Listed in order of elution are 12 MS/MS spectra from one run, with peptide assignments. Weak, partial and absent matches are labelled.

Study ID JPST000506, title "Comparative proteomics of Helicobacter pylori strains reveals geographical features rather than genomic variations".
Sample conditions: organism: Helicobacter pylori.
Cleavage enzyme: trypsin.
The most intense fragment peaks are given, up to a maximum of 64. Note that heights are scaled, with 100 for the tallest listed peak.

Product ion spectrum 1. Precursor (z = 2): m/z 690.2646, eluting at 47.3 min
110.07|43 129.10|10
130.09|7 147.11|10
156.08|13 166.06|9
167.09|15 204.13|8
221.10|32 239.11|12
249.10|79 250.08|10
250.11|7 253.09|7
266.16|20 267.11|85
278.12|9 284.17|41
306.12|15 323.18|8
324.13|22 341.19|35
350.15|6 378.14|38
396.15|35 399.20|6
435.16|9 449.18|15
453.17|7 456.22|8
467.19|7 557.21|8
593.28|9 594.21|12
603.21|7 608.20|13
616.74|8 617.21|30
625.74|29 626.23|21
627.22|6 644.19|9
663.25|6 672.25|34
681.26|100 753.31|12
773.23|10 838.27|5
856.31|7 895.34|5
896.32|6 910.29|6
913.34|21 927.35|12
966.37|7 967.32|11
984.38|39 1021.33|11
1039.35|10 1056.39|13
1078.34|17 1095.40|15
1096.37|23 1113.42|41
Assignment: EHEAC[Carbamidomethyl]C[Carbamidomethyl]H[Carbamidomethyl]DHK (low) or EHEAC[Carbamidomethyl]C[Carbamidomethyl]HD[Carbamidomethyl]HK (very low) or EHEAC[Carbamidomethyl]C[Carbamidomethyl]HDH[Carbamidomethyl]K (very low)
Matched peaks (first sequence): 110.07 is imm H, 129.10 is y1-H2O, 130.09 is y1-NH3, 147.11 is y1, 239.11 is a2, 249.10 is b2-H2O, 253.09 is int DH, 266.16 is y2-H2O, 267.11 is b2, 284.17 is y2, 378.14 is b3-H2O, 396.15 is b3, 399.20 is y3, 449.18 is b4-H2O, 467.19 is b4, 557.21 is y8 2+, 593.28 is y4, 608.20 is b9-H2O 2+, 616.74 is y9-H2O 2+, 617.21 is b9 2+, 625.74 is y9 2+, 627.22 is b5, 681.26 is p-H2O 2+, 753.31 is y5, 896.32 is y6-NH3, 913.34 is y6, 966.37 is y7-H2O, 984.38 is y7, 1078.34 is b8-H2O, 1095.40 is y8-H2O, 1096.37 is b8, 1113.42 is y8

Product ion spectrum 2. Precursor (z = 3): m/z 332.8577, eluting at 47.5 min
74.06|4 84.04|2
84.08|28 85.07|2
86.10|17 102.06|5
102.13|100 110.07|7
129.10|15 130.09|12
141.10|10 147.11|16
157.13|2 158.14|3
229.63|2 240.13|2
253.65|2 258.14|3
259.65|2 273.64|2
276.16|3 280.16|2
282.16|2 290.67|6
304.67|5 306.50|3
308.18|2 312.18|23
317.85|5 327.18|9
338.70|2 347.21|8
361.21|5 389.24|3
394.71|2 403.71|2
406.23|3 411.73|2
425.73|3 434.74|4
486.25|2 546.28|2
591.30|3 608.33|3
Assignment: KREH[Carbamidomethyl]LEK (very low) or K[Carbamidomethyl]REHLEK (very low) or [Carbamidomethyl]-KREHLEK (very low) or KRE[Carbamidomethyl]HLEK (very low)
Matched peaks (first sequence): 74.06 is y1 2+, 84.04 is imm E-H2O, 84.08 is imm K-NH3, 86.10 is imm L/I, 102.06 is imm E, 110.07 is imm H, 129.10 is y1-H2O, 130.09 is y1-NH3, 147.11 is y1, 258.14 is y2-H2O, 276.16 is y2, 304.67 is b4 2+, 327.18 is p-NH3 3+, 361.21 is b5 2+, 389.24 is y3, 425.73 is b6 2+, 434.74 is y6 2+, 591.30 is b4-NH3, 608.33 is b4

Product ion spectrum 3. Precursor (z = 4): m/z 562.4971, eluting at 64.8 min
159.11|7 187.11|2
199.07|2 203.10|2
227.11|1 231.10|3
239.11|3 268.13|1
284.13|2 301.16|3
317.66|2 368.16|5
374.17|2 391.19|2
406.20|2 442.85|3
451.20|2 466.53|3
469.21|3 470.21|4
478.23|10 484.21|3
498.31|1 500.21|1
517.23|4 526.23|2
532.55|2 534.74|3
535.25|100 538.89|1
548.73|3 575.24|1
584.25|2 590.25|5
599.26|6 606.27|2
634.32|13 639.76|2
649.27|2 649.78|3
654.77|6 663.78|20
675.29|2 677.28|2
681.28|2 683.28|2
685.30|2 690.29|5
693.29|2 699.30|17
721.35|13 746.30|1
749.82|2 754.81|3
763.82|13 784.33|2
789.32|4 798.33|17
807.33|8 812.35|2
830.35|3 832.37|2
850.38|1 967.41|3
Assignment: TEHTHSHHTEEAESVGSRSE (medium)
Matched peaks: 159.11 is int SV-CO, 187.11 is int SV, 203.10 is a2, 231.10 is b2, 239.11 is int HT, 268.13 is y5 2+, 301.16 is int GSR, 317.66 is y6 2+, 368.16 is b3, 374.17 is y3-NH3, 391.19 is y3, 442.85 is b11 3+, 451.20 is b4-H2O, 466.53 is b12 3+, 469.21 is b4, 478.23 is y4, 484.21 is b8 2+, 517.23 is y5-H2O, 534.74 is b9 2+, 535.25 is y5, 590.25 is b10-H2O 2+, 599.26 is b10 2+, 606.27 is b5, 634.32 is y6, 654.77 is b11-H2O 2+, 663.78 is b11 2+, 675.29 is b6-H2O, 690.29 is b12-H2O 2+, 693.29 is b6, 699.30 is b12 2+, 721.35 is y7, 754.81 is b13-H2O 2+, 763.82 is b13 2+, 798.33 is b14-H2O 2+, 807.33 is b14 2+, 812.35 is b7-H2O, 830.35 is b7, 832.37 is y8-H2O, 850.38 is y8, 967.41 is b8

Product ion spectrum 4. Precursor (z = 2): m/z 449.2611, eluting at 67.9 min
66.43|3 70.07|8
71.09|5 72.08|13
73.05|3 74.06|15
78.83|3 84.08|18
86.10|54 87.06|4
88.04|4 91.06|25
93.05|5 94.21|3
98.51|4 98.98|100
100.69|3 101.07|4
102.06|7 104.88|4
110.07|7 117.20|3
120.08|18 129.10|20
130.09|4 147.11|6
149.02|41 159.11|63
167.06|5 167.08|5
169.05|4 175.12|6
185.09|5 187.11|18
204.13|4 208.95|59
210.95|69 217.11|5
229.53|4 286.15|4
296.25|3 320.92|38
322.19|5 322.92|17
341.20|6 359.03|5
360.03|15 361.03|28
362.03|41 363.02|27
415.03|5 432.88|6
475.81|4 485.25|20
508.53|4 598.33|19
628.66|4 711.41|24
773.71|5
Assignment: SVIISH[Carbamidomethyl]GK (low)
Matched peaks: 72.08 is imm V, 84.08 is imm K-NH3, 86.10 is imm L/I, 110.07 is imm H, 129.10 is y1-H2O, 130.09 is y1-NH3, 147.11 is y1, 159.11 is a2, 187.11 is b2, 204.13 is y2, 485.25 is y4, 598.33 is y5, 711.41 is y6

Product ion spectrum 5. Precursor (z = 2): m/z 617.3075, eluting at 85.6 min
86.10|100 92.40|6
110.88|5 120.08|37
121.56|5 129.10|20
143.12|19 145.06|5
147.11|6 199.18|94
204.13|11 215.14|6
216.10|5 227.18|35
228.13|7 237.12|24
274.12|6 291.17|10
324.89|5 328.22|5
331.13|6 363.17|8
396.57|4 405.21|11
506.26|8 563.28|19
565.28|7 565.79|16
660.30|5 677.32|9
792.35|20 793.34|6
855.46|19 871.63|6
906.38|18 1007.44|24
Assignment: not identified

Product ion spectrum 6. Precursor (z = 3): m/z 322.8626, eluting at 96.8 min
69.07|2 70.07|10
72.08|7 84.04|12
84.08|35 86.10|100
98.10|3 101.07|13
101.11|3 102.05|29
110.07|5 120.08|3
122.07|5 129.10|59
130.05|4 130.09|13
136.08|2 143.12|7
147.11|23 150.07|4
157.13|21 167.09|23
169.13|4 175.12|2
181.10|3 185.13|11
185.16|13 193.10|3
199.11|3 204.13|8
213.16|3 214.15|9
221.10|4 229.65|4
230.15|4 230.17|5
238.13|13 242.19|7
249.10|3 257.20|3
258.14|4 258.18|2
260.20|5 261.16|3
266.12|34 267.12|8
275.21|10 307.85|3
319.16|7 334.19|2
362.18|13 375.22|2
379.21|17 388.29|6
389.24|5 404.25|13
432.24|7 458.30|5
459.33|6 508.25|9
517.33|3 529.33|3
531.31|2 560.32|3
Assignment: [Carbamidomethyl]-HALEALKK (low) or H[Carbamidomethyl]ALEALKK (very low)
Matched peaks (first sequence): 84.04 is imm E-H2O, 84.08 is imm K-NH3, 86.10 is imm L/I, 101.11 is imm K, 102.05 is imm E, 110.07 is imm H, 129.10 is y1-H2O, 130.09 is y1-NH3, 147.11 is y1, 157.13 is int AL-CO, 167.09 is a1, 185.13 is int AL, 230.17 is y4 2+, 238.13 is a2, 242.19 is int LK, 257.20 is y2-H2O, 258.18 is y2-NH3, 266.12 is b2, 275.21 is y2, 379.21 is b3, 388.29 is y3, 459.33 is y4, 508.25 is b4

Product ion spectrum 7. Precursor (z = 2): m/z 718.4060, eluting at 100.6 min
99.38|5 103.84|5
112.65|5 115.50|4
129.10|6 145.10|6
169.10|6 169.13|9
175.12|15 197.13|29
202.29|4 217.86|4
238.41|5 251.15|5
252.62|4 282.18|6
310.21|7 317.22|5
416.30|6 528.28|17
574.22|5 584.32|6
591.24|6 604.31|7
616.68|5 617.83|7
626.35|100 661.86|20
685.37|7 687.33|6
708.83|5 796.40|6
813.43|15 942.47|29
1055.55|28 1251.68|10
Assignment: IAPVIEQTSH[Carbamidomethyl]KR (low) or IAPVIEQTSHK[Carbamidomethyl]R (very low)
Matched peaks (first sequence): 169.10 is int AP, 169.13 is int PV-CO, 175.12 is y1, 197.13 is int PV, 282.18 is b3, 310.21 is int PVI, 528.28 is y8 2+, 584.32 is y4, 617.83 is y10-NH3 2+, 626.35 is y10 2+, 661.86 is y11 2+, 685.37 is y5, 796.40 is y6-NH3, 813.43 is y6, 942.47 is y7, 1055.55 is y8, 1251.68 is y10

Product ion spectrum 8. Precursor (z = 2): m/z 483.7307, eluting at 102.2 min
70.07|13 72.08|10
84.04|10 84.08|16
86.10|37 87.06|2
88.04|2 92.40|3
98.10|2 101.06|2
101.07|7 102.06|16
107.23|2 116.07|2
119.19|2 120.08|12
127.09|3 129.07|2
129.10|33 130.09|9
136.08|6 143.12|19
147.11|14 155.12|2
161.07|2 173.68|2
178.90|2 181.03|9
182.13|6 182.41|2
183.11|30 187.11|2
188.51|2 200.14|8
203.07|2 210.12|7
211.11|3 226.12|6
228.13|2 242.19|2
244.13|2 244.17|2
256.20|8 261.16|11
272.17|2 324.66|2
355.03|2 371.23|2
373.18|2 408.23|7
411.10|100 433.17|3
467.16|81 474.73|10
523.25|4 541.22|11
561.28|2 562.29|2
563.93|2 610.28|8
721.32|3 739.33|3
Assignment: QVESDFNK (high)
PTMs: none | Chemical formula: C41H63N11O16 | Bond coverage: 6 of 7 | Order not shown by the fragments: Q1-V2
Matched peaks: 72.08 is imm V, 84.04 is imm E-H2O, 84.08 is imm K-NH3, 87.06 is imm N, 88.04 is imm D, 101.07 is a1, 102.06 is imm E, 120.08 is imm F, 129.10 is y1-H2O, 130.09 is y1-NH3, 147.11 is y1, 200.14 is a2, 210.12 is b2-H2O, 211.11 is b2-NH3, 228.13 is b2, 244.13 is y2-NH3, 261.16 is y2, 408.23 is y3, 474.73 is p-H2O 2+, 523.25 is y4, 541.22 is b5-H2O, 610.28 is y5, 721.32 is y6-H2O, 739.33 is y6

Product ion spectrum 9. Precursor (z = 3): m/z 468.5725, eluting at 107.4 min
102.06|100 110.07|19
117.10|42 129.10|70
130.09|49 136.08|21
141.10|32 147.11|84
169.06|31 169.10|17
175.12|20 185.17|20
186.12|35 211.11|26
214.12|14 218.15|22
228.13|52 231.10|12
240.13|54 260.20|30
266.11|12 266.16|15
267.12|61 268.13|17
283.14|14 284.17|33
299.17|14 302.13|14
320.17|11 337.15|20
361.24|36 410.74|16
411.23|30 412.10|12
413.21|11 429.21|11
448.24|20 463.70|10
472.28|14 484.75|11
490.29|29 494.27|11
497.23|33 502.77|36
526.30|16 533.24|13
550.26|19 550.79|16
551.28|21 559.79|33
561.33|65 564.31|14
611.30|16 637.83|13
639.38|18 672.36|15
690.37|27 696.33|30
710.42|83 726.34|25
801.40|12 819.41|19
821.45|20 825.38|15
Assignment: EGVNK[Carbamidomethyl]EEAETIK (medium)
Matched peaks: 102.06 is a1, 129.10 is y1-H2O, 130.09 is y1-NH3, 147.11 is y1, 169.06 is b2-H2O, 260.20 is y2, 268.13 is b3-H2O, 302.13 is int AET, 361.24 is y3, 429.21 is int NK[Carbamidomethyl]E, 472.28 is y4-H2O, 490.29 is y4, 502.77 is y8 2+, 550.79 is y9-H2O 2+, 551.28 is y9-NH3 2+, 559.79 is y9 2+, 561.33 is y5, 637.83 is y11 2+, 672.36 is y6-H2O, 690.37 is y6, 696.33 is b6-H2O, 801.40 is y7-H2O, 819.41 is y7, 825.38 is b7-H2O

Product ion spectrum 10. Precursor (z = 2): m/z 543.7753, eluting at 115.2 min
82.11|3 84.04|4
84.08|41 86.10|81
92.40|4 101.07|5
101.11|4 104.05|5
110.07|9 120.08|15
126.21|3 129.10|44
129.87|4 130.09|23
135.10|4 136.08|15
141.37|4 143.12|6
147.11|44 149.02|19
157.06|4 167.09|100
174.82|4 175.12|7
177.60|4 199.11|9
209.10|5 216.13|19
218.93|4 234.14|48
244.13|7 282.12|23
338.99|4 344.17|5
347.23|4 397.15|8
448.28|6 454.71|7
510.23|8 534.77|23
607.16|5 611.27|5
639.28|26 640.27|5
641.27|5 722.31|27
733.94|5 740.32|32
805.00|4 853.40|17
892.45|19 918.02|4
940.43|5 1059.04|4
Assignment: H[Carbamidomethyl]SDLETLSK (low) or [Carbamidomethyl]-HSDLETLSK (very low)
Matched peaks (first sequence): 84.04 is imm E-H2O, 84.08 is imm K-NH3, 86.10 is imm L/I, 101.11 is imm K, 110.07 is imm H, 129.10 is y1-H2O, 130.09 is y1-NH3, 147.11 is y1, 167.09 is a1, 216.13 is y2-H2O, 234.14 is y2, 282.12 is b2, 347.23 is y3, 397.15 is b3, 448.28 is y4, 510.23 is b4, 534.77 is p-H2O 2+, 639.28 is b5, 722.31 is b6-H2O, 740.32 is b6, 853.40 is b7, 940.43 is b8

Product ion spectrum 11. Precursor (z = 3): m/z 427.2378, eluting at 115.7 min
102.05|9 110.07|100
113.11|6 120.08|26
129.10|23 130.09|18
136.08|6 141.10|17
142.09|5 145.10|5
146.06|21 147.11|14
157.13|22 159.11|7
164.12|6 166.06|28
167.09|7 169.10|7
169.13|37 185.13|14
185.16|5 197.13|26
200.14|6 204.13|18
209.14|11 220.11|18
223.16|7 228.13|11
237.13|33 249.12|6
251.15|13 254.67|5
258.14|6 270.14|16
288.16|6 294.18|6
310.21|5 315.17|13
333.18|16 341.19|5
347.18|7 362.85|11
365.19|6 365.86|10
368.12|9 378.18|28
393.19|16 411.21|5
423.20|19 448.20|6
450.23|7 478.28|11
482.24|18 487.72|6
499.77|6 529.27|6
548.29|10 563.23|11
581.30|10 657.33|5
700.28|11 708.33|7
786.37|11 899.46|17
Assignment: IAPVIEQTSH[Carbamidomethyl]K (medium)
Matched peaks: 102.05 is imm E, 110.07 is imm H, 129.10 is y1-H2O, 130.09 is y1-NH3, 147.11 is y1, 157.13 is a2, 185.13 is b2, 310.21 is int PVI, 341.19 is y2, 365.86 is y9 3+, 450.23 is y7 2+, 499.77 is y8 2+, 529.27 is y4, 548.29 is y9 2+, 657.33 is y5, 786.37 is y6, 899.46 is y7

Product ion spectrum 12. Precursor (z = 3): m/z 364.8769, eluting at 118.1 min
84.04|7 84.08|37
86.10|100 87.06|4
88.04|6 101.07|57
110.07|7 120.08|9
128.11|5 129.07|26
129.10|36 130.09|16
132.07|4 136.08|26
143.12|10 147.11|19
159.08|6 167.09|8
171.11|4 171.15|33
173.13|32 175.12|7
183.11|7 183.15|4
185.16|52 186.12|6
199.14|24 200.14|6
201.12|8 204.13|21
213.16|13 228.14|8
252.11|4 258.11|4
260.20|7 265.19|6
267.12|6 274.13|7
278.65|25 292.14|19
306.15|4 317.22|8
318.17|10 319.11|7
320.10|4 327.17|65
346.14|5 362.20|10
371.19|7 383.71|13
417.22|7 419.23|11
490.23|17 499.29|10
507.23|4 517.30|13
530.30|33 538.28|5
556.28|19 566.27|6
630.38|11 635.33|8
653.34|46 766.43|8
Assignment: GAVVLPH[Carbamidomethyl]GTGK (medium)
Matched peaks: 84.08 is imm K-NH3, 86.10 is imm L/I, 101.07 is a2, 110.07 is imm H, 129.07 is b2, 129.10 is y1-H2O, 130.09 is y1-NH3, 143.12 is int AV-CO, 147.11 is y1, 159.08 is int GT, 171.11 is int AV, 171.15 is int VV-CO, 185.16 is int VL-CO, 186.12 is y2-H2O, 199.14 is int VV, 200.14 is a3, 204.13 is y2, 213.16 is int VL, 228.14 is b3, 252.11 is int H[Carbamidomethyl]G, 278.65 is y5 2+, 292.14 is int PH[Carbamidomethyl], 318.17 is y6-H2O 2+, 327.17 is y6 2+, 362.20 is y4, 383.71 is y7 2+, 538.28 is y5-H2O, 556.28 is y5, 635.33 is y6-H2O, 653.34 is y6, 766.43 is y7